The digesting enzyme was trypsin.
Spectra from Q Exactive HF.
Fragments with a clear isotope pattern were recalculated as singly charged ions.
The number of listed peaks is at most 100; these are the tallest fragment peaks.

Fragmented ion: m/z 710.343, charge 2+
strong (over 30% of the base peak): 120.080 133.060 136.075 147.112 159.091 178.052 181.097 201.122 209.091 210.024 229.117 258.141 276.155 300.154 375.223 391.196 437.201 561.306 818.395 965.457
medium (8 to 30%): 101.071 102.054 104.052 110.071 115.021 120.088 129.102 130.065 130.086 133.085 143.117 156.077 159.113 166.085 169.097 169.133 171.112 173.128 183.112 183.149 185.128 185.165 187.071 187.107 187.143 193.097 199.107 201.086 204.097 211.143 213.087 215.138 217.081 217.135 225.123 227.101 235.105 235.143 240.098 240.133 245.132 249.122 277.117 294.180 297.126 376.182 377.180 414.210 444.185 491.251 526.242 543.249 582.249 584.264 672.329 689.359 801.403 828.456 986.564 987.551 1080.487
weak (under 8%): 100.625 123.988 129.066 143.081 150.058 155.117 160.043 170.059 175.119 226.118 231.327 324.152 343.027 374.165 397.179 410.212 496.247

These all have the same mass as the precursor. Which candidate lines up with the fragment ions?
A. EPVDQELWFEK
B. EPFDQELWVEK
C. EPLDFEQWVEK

Answer: C
A count of matched b and y ions gives 3 for A, 6 for B and 9 for C.

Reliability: almost certain
Explained peaks: 437.201 = b4-H2O, 120.080 = Imm-F, 159.091 = Imm-W, 209.091 = b2-H2O, 818.395 = y6, 965.457 = y7, 561.306 = y4, 258.141 = y2-H2O, 147.112 = y1, 276.155 = y2, 375.223 = y3, 129.102 = y1-H2O, 1080.487 = y8, 130.086 = y1-NH3, 672.329 = y5-NH3, 689.359 = y5, 101.071 = Imm-Q, 102.054 = a1, 199.107 = a2, 227.101 = b2, 444.185 = int(EQW), 414.210 = int(QWV), 376.182 = int(LDF), 584.264 = b5-H2O